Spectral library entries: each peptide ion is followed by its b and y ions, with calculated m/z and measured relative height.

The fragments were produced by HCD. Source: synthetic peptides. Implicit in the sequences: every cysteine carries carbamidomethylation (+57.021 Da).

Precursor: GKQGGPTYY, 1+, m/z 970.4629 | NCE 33
186.124|44.5 b2
314.182|51.1 b3
345.145|88.4 y2
371.204|21.4 b4
428.225|67.6 b5
543.245|97.6 y4
600.266|24.2 y5
626.326|43.4 b7
785.346|24.5 y7
789.389|100.0 b8

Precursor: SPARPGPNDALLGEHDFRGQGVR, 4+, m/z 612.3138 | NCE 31
175.119|5.3 y1
185.092|4.3 b2
357.853|1.7 y9^3+
410.233|32.1 y7^2+
412.230|10.7 b4
419.874|5.6 y11^3+
446.717|26.4 b9^2+
457.569|14.4 y12^3+
467.746|4.4 y8^2+
482.236|32.5 b10^2+
495.264|7.7 y13^3+
536.276|12.1 y9^2+
538.778|10.0 b11^2+
566.305|4.6 b6
595.320|2.7 b12^2+
600.797|7.4 y10^2+
629.308|100.0 y11^2+
679.008|5.6 y19^3+
685.850|86.2 y12^2+
731.042|3.3 y20^3+
742.392|42.7 y13^2+
754.721|24.0 y21^3+
777.400|2.0 b8
777.910|10.2 y14^2+
787.072|7.2 y22^3+
814.395|4.7 b16^2+
819.458|4.4 y7
835.424|5.7 y15^2+
892.427|12.5 b9
892.445|12.5 y16^2+
963.464|20.3 b10
969.482|2.0 y18^2+
1076.548|11.2 b11
1189.632|1.5 b12

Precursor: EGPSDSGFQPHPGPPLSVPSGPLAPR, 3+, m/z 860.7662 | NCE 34
175.119|4.7 y1
187.071|2.3 b2
272.172|8.5 y2
343.209|2.9 y3
397.730|11.4 y8^2+
456.293|1.9 y4
553.346|4.6 y5
610.367|10.3 y6
644.375|27.4 y13^2+
697.399|15.3 y7
721.412|19.2 y15^2+
789.941|3.0 y16^2+
794.452|100.0 y8
838.468|9.3 y17^2+
893.520|10.3 y9
976.031|1.8 y19^2+
980.552|18.3 y10
1004.542|10.1 y20^2+
1048.058|13.6 y21^2+
1093.636|4.3 y11
1105.571|9.4 y22^2+
1139.475|2.5 b11
1149.087|8.2 y23^2+
1190.689|14.1 y12
1197.614|1.9 y24^2+
1287.742|12.4 y13
1344.763|8.6 y14
1441.816|48.2 y15
1578.875|2.2 y16
1675.928|2.6 y17

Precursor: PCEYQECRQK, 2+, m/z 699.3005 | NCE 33
258.091|64.4 b2
387.133|84.5 b3
550.197|28.4 b4
591.303|34.7 y4
650.774|100.0 y9^2+
678.255|18.1 b5
720.346|50.5 y5
848.404|46.9 y6
1011.468|79.2 y7
1140.510|69.4 y8
1300.541|32.8 y9

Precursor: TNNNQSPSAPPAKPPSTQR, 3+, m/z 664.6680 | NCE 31
175.119|4.6 y1
216.098|44.6 b2
330.141|10.7 b3
343.185|33.5 y6^2+
444.184|12.9 b4
491.277|9.2 y9^2+
539.804|100.0 y10^2+
572.242|11.4 b5
575.322|11.5 y11^2+
588.310|9.5 y5
618.838|6.0 y12^2+
667.365|77.9 y13^2+
685.363|86.3 y6
710.881|59.7 y14^2+
774.910|9.1 y15^2+
813.458|6.7 y7
831.932|12.8 y16^2+
888.953|12.5 y17^2+
945.974|5.8 y18^2+
981.548|14.7 y9
1078.600|21.1 y10

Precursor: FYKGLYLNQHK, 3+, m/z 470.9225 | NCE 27
142.589|0.1 y2^2+
147.113|9.4 y1
206.619|0.7 y3^2+
220.121|0.3 b3^2+
263.640|7.0 y4^2+
284.172|14.9 y2
305.173|1.0 b5^2+
311.139|8.5 b2
320.182|16.7 y5^2+
386.705|5.6 b6^2+
401.714|15.7 y6^2+
412.230|6.9 y3
439.234|1.6 b3
443.247|1.3 b7^2+
458.256|2.4 y7^2+
486.767|30.4 y8^2+
496.255|5.2 b4
500.269|1.5 b8^2+
526.273|68.8 y4
550.814|100.0 y9^2+
564.298|0.8 b9^2+
609.340|24.5 b5
632.346|50.9 y10^2+
639.357|38.0 y5
772.403|36.1 b6
802.421|11.9 y6
885.487|3.6 b7
915.505|1.6 y7
972.526|15.4 y8
999.530|0.6 b8
1127.588|1.2 b9

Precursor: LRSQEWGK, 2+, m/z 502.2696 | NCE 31
147.113|57.1 y1
204.134|68.7 y2
270.192|4.0 b2
390.214|33.3 y3
485.283|6.9 b4
614.326|100.0 b5
734.347|8.4 y6
800.405|53.8 b6
857.426|47.3 b7

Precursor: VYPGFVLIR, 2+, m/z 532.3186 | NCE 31
175.119|8.9 y1
263.139|11.7 b2
288.203|6.8 y2
401.253|100.0 y7^2+
482.784|4.8 y8^2+
500.355|7.6 y4
647.424|10.1 y5
704.445|26.7 y6
801.498|93.1 y7
964.561|1.3 y8

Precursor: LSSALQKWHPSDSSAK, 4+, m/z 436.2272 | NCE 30
147.113|25.5 y1
201.123|13.2 b2
218.150|6.0 y2
305.182|4.3 y3
346.167|64.1 y7^2+
359.193|8.1 b4
392.214|20.1 y4
414.696|7.7 y8^2+
461.905|14.7 y12^3+
485.584|19.9 y13^3+
507.241|9.0 y5
507.736|8.8 y9^2+
508.920|6.3 b14^3+
514.595|35.7 y14^3+
543.606|66.7 y15^3+
571.783|23.9 y10^2+
594.273|30.3 y6
635.812|18.5 y11^2+
691.326|100.0 y7
692.354|53.1 y12^2+
719.360|5.6 b13^2+
727.873|31.4 y13^2+
771.389|7.1 y14^2+
828.385|17.6 y8
1014.464|12.2 y9
1142.559|2.5 y10

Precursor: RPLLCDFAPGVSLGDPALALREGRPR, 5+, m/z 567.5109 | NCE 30
175.119|1.3 y1
240.668|1.0 b4^2+
243.151|14.7 y4^2+
272.172|2.8 y2
320.684|3.0 b5^2+
356.553|0.7 y9^3+
367.245|7.5 b3
378.197|18.3 b6^2+
385.723|0.6 y6^2+
412.583|78.1 y11^3+
428.273|0.5 y3
442.265|1.4 y7^2+
450.925|3.1 y12^3+
451.731|18.2 b7^2+
469.932|20.4 y13^3+
477.783|5.8 y8^2+
480.329|15.0 b4
485.294|1.6 y4
487.250|25.8 b8^2+
507.627|13.8 y14^3+
534.325|8.8 y9^2+
535.776|0.8 b9^2+
536.637|30.6 y15^3+
569.660|8.5 y16^3+
569.844|6.3 y10^2+
588.667|11.4 y17^3+
614.337|2.5 y5
618.370|100.0 y11^2+
621.018|94.3 y18^3+
640.360|5.1 b5
644.697|4.0 y19^3+
675.884|9.1 y12^2+
704.394|66.7 y13^2+
755.387|60.2 b6
760.936|21.2 y14^2+
804.452|53.1 y15^2+
853.987|7.1 y16^2+
882.497|18.3 y17^2+
902.455|30.5 b7
931.024|1.2 y18^2+
973.492|48.0 b8
1127.567|2.3 b10

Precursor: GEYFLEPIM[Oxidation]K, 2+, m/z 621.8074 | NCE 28
147.113|27.2 y1
187.071|41.3 b2
294.148|20.4 y2
350.135|68.3 b3
407.232|4.9 y3
447.244|4.1 y7^2+
497.203|13.2 b4
504.285|100.0 y4
528.775|25.1 y8^2+
610.287|10.6 b5
633.328|56.5 y5
746.412|99.7 y6
893.480|61.9 y7
1056.543|17.5 y8